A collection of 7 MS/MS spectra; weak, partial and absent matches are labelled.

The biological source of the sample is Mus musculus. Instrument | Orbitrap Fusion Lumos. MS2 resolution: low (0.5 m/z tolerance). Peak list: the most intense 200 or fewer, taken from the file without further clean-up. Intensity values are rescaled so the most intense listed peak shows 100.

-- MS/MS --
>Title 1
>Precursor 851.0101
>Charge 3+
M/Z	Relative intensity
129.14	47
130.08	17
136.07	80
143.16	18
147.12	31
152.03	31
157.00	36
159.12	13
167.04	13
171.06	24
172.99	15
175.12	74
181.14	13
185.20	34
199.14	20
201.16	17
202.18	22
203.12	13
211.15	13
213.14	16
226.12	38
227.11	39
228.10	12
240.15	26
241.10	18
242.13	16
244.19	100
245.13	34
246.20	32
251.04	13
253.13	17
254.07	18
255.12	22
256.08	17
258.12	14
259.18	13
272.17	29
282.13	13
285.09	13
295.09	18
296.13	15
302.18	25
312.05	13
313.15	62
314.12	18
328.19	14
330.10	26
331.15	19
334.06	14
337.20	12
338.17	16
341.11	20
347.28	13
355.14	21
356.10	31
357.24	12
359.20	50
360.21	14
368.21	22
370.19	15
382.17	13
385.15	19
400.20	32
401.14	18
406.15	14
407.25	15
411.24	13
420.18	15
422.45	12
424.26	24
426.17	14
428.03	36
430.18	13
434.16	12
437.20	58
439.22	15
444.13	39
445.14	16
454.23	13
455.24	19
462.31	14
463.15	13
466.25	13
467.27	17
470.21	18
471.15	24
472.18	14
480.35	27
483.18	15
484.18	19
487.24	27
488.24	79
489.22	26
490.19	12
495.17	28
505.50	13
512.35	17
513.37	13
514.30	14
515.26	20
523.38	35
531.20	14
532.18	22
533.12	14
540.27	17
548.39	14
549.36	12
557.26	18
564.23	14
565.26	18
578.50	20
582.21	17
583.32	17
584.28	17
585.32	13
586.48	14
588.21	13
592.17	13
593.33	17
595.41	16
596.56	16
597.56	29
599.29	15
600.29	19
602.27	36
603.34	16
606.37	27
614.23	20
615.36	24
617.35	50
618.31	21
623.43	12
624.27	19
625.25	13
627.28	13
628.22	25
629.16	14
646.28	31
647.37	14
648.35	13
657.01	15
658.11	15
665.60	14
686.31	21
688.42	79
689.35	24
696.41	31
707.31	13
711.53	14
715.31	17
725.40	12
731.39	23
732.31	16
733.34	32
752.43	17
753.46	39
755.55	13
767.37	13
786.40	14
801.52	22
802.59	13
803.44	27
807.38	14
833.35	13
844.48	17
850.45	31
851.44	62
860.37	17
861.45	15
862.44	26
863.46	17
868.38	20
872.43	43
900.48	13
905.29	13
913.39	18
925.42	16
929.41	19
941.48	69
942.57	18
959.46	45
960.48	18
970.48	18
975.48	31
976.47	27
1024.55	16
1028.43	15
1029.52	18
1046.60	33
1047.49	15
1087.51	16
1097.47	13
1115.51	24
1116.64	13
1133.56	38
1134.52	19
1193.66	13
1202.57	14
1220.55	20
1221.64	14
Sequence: VAPSGAMSDSENSSSSSS(+79.97)DAEELAR, 90%; or VAPSGAMSDSENSSSSS(+79.97)SDAEELAR, 5%
Positional isomers that this scan does not fully resolve.
Matched peaks, assuming the first:
m/z 143.16: a2
m/z 171.06: b2
m/z 175.12: y1
m/z 240.15: a3
m/z 246.20: y2
m/z 337.20: b4-18
m/z 355.14: b4
m/z 359.20: y3
m/z 360.21: y3 M+1
m/z 483.18: b6
m/z 488.24: y4
m/z 489.22: y4 M+1
m/z 614.23: b7
m/z 617.35: y5
m/z 618.31: y5 M+1
m/z 688.42: y6
m/z 689.35: y6 M+1
m/z 803.44: y7
m/z 868.38: y16(2+)
m/z 872.43: y8-98
m/z 959.46: y9-98
m/z 960.48: y9-98 M+1
m/z 970.48: y8
m/z 1133.56: y11-98 or y22-18(2+)

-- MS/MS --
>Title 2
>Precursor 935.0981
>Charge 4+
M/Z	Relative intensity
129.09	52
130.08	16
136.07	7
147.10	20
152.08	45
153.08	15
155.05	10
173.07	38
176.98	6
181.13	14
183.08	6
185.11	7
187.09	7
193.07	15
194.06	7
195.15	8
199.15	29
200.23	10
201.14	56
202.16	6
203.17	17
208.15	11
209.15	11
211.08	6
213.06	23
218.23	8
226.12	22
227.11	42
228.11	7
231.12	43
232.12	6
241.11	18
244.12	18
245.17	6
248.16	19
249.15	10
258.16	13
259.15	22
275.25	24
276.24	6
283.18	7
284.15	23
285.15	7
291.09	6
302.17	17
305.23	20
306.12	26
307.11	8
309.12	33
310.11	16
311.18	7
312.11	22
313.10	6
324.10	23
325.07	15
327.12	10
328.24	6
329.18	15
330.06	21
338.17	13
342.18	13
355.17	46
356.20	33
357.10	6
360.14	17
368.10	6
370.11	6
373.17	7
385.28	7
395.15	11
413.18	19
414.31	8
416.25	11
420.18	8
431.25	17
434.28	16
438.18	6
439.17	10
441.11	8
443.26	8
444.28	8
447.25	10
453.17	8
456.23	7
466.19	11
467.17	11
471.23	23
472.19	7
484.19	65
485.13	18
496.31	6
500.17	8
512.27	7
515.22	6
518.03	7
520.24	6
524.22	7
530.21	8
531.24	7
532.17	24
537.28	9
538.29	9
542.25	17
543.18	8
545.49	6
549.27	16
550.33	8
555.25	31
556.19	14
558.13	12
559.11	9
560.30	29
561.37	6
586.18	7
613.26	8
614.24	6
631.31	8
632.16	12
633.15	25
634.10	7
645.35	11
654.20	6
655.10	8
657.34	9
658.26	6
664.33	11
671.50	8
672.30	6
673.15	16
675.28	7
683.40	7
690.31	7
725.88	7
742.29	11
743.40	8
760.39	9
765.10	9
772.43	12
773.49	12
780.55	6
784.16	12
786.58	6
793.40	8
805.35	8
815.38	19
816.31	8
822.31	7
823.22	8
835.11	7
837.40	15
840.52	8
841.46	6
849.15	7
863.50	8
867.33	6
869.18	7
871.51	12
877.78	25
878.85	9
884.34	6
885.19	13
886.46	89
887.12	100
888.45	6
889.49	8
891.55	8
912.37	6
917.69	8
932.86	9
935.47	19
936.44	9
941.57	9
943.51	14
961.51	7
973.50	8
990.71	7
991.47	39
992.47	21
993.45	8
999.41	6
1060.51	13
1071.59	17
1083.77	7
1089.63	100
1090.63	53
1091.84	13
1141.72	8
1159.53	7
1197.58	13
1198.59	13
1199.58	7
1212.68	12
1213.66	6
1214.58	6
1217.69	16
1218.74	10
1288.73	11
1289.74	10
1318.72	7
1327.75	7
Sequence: unknown

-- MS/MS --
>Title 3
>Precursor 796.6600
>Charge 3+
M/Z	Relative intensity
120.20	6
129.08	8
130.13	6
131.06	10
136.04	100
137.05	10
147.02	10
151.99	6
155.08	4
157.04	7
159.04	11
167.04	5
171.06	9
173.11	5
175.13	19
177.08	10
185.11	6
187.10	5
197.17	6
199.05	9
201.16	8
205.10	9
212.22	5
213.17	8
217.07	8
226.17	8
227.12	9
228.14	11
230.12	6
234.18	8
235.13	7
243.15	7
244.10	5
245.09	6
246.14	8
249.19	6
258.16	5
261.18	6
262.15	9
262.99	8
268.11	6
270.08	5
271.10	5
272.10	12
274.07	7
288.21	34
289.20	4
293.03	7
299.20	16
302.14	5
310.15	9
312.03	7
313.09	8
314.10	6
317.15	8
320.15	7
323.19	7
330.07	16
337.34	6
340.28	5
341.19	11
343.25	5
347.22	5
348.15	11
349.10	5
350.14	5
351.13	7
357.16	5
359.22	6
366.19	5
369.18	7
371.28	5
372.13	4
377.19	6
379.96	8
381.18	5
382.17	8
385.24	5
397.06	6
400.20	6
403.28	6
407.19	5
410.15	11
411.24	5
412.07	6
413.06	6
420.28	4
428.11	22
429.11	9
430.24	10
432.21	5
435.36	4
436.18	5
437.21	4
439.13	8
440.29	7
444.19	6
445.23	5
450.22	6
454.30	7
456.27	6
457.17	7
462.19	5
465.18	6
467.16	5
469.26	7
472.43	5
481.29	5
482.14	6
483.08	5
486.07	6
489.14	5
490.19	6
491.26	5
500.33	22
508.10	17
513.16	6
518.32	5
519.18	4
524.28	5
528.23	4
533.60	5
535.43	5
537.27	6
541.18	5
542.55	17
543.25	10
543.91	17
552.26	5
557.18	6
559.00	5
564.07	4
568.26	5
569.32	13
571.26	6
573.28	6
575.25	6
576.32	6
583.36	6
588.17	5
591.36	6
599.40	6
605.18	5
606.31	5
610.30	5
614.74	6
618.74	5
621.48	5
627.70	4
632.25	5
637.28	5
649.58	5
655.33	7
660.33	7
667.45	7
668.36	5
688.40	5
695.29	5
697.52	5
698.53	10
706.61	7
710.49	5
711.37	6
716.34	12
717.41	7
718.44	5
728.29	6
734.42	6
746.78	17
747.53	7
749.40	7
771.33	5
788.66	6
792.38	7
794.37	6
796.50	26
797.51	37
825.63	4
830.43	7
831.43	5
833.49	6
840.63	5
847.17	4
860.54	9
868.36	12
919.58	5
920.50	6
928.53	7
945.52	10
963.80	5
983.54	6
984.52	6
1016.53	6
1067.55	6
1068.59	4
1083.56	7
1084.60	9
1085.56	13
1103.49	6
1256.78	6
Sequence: SASAISS(+79.97)DSISTSADNFS(+79.97)PDLR, 45%; or SASAISSDS(+79.97)ISTSADNFS(+79.97)PDLR, 20%; or SASAISSDSIS(+79.97)TSADNFS(+79.97)PDLR, 15%; or SASAISSDSIST(+79.97)SADNFS(+79.97)PDLR, 10%
Positional isomers that this scan does not fully resolve.
Matched peaks, assuming the first:
m/z 131.06: a2
m/z 159.04: b2
m/z 175.13: y1
m/z 228.14: b3-18
m/z 246.14: b3
m/z 288.21: y2
m/z 299.20: b4-18
m/z 317.15: b4
m/z 403.28: y3
m/z 430.24: b5
m/z 500.33: y4
m/z 543.91: b11(2+)
m/z 569.32: y5-98
m/z 716.34: y6-98
m/z 717.41: y6-98 M+1
m/z 830.43: y7-98
m/z 868.36: b9-18
m/z 1016.53: y9-98
m/z 1103.49: y10-98

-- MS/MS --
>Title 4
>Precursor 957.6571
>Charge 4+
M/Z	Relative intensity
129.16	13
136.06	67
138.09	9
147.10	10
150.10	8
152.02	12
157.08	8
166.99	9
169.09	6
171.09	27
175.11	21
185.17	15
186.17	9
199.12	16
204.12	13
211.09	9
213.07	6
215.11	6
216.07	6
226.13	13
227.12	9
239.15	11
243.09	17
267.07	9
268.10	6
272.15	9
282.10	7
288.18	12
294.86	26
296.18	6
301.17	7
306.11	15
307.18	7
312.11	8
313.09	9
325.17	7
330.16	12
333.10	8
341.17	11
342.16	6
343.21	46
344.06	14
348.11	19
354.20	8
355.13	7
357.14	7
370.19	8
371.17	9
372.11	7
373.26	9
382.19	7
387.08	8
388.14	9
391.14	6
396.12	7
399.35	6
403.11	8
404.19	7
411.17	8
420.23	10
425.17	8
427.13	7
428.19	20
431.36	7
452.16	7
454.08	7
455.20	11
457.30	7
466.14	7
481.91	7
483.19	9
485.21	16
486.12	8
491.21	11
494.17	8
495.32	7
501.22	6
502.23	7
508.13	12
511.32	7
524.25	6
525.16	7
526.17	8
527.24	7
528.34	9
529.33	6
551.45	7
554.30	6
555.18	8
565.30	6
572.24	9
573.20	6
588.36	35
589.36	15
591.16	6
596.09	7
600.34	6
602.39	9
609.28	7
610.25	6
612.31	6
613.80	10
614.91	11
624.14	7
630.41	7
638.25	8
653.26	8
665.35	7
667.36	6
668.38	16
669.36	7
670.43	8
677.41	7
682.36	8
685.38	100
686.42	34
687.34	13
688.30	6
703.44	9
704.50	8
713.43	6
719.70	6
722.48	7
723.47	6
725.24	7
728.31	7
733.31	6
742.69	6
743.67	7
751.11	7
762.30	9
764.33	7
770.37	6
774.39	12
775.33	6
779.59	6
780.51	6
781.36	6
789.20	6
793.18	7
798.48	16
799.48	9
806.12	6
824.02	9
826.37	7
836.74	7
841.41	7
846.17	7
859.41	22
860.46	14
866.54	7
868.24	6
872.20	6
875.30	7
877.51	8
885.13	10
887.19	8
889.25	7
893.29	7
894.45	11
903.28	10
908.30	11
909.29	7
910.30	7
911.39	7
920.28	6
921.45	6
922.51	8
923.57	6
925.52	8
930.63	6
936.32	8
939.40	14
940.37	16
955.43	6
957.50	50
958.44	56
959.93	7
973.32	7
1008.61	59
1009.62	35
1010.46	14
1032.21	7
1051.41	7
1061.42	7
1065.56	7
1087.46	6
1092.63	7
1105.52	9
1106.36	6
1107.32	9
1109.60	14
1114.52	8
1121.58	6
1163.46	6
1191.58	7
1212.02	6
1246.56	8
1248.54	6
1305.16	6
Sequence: not identified

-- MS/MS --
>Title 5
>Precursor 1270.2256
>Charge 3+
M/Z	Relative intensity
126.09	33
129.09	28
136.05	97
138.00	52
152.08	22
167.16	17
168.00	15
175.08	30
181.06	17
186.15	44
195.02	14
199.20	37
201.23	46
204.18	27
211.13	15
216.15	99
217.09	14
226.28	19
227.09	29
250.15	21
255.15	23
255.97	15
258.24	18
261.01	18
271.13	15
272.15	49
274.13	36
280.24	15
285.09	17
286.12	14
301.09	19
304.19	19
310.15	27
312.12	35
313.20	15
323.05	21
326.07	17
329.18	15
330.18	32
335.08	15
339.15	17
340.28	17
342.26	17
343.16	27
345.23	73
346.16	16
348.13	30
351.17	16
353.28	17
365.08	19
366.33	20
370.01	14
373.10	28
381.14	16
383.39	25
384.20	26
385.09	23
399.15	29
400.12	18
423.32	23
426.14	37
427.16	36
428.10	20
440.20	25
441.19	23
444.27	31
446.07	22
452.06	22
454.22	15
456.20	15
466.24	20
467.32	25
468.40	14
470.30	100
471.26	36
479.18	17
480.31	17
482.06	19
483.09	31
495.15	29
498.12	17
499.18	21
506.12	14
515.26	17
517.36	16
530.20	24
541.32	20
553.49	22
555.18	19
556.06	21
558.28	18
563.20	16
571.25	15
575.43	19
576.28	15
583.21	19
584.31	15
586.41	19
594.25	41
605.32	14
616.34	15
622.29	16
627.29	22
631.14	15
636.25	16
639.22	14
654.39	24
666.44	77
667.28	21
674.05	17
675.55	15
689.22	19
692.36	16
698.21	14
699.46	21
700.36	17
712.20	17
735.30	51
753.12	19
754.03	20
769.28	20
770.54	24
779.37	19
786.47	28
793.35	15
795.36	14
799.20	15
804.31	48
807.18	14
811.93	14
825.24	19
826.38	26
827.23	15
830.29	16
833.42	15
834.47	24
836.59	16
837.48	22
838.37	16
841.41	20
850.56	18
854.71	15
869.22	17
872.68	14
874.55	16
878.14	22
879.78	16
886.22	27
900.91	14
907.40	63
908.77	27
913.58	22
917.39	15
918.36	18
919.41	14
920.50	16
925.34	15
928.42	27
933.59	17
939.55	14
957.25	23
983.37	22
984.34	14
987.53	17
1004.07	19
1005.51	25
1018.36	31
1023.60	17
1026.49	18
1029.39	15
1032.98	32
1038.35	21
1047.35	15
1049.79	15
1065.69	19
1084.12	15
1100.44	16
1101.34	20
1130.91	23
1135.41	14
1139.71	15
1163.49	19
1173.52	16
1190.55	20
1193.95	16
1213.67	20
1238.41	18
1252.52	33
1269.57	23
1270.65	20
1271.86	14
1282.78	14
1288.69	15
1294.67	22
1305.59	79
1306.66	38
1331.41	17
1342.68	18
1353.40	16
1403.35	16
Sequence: none found

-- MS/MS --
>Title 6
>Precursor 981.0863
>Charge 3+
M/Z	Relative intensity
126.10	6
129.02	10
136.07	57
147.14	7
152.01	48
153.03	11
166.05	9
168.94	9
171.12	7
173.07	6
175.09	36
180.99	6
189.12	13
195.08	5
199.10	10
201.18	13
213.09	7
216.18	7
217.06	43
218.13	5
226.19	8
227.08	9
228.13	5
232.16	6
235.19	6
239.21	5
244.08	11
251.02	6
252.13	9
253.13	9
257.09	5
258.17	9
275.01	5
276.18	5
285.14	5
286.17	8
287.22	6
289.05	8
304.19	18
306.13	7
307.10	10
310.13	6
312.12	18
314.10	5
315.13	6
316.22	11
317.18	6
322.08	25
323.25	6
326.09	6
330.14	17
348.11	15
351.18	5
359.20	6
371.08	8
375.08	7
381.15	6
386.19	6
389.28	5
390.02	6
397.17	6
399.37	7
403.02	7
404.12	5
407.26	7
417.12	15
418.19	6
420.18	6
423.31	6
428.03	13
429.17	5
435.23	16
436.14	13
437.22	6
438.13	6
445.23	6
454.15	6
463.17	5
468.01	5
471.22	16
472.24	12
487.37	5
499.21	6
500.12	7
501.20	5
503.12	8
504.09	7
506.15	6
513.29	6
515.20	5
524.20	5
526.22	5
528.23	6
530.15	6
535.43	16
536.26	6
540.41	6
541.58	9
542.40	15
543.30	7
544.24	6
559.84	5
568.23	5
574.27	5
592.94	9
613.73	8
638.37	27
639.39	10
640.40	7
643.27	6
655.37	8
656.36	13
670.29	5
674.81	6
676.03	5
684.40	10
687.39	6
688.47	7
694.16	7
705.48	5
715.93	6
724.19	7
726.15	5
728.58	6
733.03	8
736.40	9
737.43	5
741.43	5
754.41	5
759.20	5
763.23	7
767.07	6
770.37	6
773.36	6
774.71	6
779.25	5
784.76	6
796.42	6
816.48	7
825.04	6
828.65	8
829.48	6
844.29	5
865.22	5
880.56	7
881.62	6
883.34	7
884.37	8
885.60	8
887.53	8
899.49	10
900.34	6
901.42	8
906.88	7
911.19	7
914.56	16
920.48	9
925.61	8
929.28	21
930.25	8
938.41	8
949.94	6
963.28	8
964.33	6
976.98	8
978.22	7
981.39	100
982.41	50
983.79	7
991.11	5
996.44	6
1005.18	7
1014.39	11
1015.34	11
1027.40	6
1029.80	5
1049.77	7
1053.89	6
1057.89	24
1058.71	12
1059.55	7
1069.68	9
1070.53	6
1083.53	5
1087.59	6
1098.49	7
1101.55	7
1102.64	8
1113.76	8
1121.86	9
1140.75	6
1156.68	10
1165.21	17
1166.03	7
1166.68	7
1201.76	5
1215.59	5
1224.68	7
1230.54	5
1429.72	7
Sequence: SEVTSQSGLSNSSDS(+79.97)LDSSTRPPS(+79.97)VTR, 25%; or SEVTSQSGLSNSSDS(+79.97)LDSSTRPPSVT(+79.97)R, 15%; or SEVTSQS(+79.97)GLSNSSDSLDSSTRPPS(+79.97)VTR, 5%; or SEVTSQSGLSNSS(+79.97)DSLDSSTRPPS(+79.97)VTR, 5%; or something unlisted, 50%
Positional isomers that this scan does not fully resolve.
Matched peaks, assuming the first:
m/z 175.09: y1
m/z 217.06: b2
m/z 276.18: y2
m/z 316.22: b3
m/z 375.08: y3
m/z 417.12: b4
m/z 418.19: b4 M+1
m/z 638.37: y6-98
m/z 736.40: y6
m/z 737.43: y6 M+1
m/z 1083.53: y19(2+)

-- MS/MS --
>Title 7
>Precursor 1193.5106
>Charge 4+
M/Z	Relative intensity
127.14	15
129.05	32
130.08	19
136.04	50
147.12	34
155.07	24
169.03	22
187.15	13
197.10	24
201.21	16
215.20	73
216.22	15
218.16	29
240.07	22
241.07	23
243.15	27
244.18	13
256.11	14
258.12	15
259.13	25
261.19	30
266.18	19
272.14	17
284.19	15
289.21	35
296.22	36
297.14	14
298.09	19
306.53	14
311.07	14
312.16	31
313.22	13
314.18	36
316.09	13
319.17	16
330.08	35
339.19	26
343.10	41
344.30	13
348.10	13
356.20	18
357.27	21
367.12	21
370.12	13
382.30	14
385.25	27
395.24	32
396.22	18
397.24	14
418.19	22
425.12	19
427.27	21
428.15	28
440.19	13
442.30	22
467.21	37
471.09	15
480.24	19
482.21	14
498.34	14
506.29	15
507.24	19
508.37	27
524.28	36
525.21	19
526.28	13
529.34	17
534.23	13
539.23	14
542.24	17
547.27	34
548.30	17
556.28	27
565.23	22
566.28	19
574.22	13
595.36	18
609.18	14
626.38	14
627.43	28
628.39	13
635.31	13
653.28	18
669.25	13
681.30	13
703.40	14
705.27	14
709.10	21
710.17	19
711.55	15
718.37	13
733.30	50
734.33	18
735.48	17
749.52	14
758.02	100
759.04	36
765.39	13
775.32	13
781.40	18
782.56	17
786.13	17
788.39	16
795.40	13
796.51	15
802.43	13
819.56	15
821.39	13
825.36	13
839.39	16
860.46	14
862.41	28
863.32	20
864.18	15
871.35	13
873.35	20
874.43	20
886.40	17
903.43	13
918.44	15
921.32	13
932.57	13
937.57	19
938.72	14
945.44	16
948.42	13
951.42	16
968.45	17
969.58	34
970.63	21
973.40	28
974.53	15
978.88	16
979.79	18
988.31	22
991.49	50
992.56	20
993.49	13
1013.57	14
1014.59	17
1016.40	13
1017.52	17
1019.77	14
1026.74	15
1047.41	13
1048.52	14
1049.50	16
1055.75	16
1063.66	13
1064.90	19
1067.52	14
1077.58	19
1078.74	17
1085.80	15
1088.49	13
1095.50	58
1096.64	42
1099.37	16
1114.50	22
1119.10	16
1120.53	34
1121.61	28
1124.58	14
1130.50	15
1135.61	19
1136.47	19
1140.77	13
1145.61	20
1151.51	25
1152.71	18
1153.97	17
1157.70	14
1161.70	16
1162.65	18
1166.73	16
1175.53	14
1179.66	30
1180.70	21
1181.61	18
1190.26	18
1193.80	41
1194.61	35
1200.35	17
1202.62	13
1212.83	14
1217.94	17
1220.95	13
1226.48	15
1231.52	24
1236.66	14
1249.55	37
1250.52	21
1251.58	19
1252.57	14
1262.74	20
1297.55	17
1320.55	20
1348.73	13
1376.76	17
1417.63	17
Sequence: EIAALEGERPLPVEVEKNS(+79.97)T(+79.97)PS(+79.97)EPDSGQGPPAEEEEGEEEAAK, 40%; or EIAALEGERPLPVEVEKNST(+79.97)PS(+79.97)EPDS(+79.97)GQGPPAEEEEGEEEAAK, 25%; or EIAALEGERPLPVEVEKNS(+79.97)T(+79.97)PSEPDS(+79.97)GQGPPAEEEEGEEEAAK, 25%; or EIAALEGERPLPVEVEKNS(+79.97)TPS(+79.97)EPDS(+79.97)GQGPPAEEEEGEEEAAK, 10%
Positional isomers that this scan does not fully resolve.
Matched peaks, assuming the first:
m/z 129.05: y1-18
m/z 147.12: y1
m/z 215.20: a2
m/z 218.16: y2
m/z 243.15: b2
m/z 289.21: y3
m/z 296.22: b3-18
m/z 314.18: b3
m/z 385.25: b4
m/z 418.19: y4
m/z 498.34: b5
m/z 547.27: y5
m/z 627.43: b6
m/z 628.39: b6 M+1
m/z 733.30: y7
m/z 734.33: y7 M+1
m/z 758.02: y14(2+)
m/z 795.40: b8-18
m/z 862.41: y8
m/z 969.58: b9
m/z 970.63: b9 M+1
m/z 991.49: y9
m/z 992.56: y9 M+1
m/z 1048.52: b10-18
m/z 1049.50: b10-17
m/z 1120.53: y10
m/z 1121.61: y10 M+1
m/z 1179.66: b11
m/z 1180.70: b11 M+1
m/z 1231.52: y11-18
m/z 1249.55: y11
m/z 1250.52: y11 M+1
m/z 1320.55: y12
m/z 1417.63: y13